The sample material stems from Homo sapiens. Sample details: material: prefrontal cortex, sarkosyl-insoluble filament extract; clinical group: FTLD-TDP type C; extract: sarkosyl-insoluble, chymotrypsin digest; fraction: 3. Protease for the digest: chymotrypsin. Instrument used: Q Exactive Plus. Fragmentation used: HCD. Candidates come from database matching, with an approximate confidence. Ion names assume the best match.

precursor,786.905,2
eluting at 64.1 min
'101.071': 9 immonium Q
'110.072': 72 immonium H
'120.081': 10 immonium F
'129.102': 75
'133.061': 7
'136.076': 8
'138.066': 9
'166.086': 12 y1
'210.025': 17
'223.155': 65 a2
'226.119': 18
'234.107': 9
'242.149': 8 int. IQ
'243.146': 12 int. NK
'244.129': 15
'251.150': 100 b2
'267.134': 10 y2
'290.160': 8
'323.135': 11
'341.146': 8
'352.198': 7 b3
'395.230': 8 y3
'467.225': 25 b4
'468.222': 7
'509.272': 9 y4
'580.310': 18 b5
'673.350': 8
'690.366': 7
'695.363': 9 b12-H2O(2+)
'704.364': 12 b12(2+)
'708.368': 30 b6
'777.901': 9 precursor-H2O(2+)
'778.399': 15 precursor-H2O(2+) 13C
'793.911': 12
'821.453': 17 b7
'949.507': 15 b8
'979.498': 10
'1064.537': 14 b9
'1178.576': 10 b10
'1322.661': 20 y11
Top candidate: HLTDIQLQDNKTF (confidence 99%)
Modified residues: none
Monoisotopic mass: 1571.7944 Da
Backbone bonds with an ion: 11 of 12
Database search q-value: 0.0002
Source protein: Phosphatidylinositol-3-phosphatase SAC1 (SACM1L, Q9NTJ5)
Location: 106-118
Species: Homo sapiens
Residues whose order the peaks leave open: H1-L2